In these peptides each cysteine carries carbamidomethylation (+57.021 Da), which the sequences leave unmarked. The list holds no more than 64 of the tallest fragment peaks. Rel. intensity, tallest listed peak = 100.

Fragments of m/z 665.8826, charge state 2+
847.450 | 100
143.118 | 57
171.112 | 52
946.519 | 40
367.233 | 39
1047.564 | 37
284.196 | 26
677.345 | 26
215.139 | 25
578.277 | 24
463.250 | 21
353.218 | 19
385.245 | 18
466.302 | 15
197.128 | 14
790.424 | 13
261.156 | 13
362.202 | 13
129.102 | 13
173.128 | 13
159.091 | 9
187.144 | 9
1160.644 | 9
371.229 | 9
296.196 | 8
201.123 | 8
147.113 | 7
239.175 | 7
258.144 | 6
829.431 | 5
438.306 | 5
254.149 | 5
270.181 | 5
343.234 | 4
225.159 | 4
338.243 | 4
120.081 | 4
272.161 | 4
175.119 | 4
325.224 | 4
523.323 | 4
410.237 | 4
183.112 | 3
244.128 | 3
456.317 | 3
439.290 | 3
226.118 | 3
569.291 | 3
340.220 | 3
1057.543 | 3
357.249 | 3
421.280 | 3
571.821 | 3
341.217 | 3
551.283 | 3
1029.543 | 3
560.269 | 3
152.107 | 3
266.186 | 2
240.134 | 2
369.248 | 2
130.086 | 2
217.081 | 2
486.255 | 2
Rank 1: GILTVGLVDTTNK (near certain, 99%)
PTMs: none
Elemental formula: C58H103N15O20
Calculated monoisotopic mass: 1329.7504 Da
Bonds covered: 11 of 12
Precursor neutral mass: 1329.751 Da
Order taken from the database: G1-I2
Ions assigned: y1-H2O at 129.102, y1-NH3 at 130.086, a2 at 143.118, y1 at 147.113, b2 at 171.112, int. TV-CO at 173.128, int. TV-H2O at 183.112, int. LT-CO at 187.144, int. LT-H2O at 197.128, int. TV at 201.123, int. LT at 215.139, int. DT at 217.081, int. TVG-H2O at 240.134, y2-NH3 at 244.128, int. TVG at 258.144, y2 at 261.156, b3-H2O at 266.186, int. VGL at 270.181, b3 at 284.196, a4 at 357.249, y3 at 362.202, b4-H2O at 367.233, int. VGLV at 369.248, int. LTVG at 371.229, b4 at 385.245, y4 at 463.250, b5-H2O at 466.302, b6-H2O at 523.323, y5-H2O at 560.269, y11-H2O++ at 571.821, y5 at 578.277, y6 at 677.345, y7 at 790.424, y8 at 847.450, y9 at 946.519, y10 at 1047.564, y11 at 1160.644

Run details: Organisms in this study: Physcomitrium patens and Arabidopsis thaliana. Cleavage enzyme: trypsin. Instrument of acquisition: Q Exactive.